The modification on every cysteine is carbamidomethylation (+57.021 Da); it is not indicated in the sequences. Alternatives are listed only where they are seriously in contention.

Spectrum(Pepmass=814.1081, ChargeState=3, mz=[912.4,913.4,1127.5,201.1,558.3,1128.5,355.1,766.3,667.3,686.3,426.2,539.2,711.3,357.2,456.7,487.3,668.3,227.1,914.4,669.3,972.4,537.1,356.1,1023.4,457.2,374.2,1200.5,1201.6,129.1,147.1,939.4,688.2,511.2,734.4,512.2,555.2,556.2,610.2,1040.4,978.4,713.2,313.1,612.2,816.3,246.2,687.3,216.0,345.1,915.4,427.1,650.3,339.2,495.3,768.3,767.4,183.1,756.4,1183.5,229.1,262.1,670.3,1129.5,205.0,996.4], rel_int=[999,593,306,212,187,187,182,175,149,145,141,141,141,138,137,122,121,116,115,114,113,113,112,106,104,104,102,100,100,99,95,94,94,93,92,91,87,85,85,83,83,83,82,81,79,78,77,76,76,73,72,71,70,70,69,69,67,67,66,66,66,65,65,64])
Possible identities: {"EVTDKPIGVGFGISQPEQALQVK": 0.99}
Molecular formula: C109H178N28O35 | Monoisotopic mass: 2439.3009 Da | Error: +0.6 ppm | Share of listed intensity explained: 55% | Backbone bonds with an ion: 12 of 22 | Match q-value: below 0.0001 | Source protein: Tryptophan synthase alpha chain (trpA, Q10W95) | Position in protein: 202-224 | Taxon: Trichodesmium erythraeum | Neutral mass: 2439.302 Da | Order not fixed by the main ion series: E1-V9, F11-G12, P16-E17
Fragment annotation: 147.1 y(1), 246.2 y(2), 374.2 y(3), 487.3 y(4), 558.3 y(5), 686.3 y(6), 912.4 y(8), 456.7 y(8)(2+), 1040.4 y(9), 1127.5 y(10), 939.4 b(9), 996.4 b(10), 1200.5 b(12), 129.1 y(1)-H2O, 357.2 y(3)-NH3, 1023.4 y(9)-NH3, 555.2 b(5)-H2O, 766.3 b(7)-NH3, 978.4 b(10)-H2O, 1183.5 b(12)-NH3, 201.1 a(2), 687.3 y(6) isotope, 767.4 b(7)-NH3 isotope, 913.4 y(8) isotope, 1128.5 y(10) isotope

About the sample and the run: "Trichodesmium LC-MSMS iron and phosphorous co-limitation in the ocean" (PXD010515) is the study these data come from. The sample derives from Trichodesmium erythraeum IMS101. Recorded for this sample: strain: IMS101. Digestion protease: trypsin. Instrument | Orbitrap Fusion. MS2 resolution: low (0.5 m/z tolerance).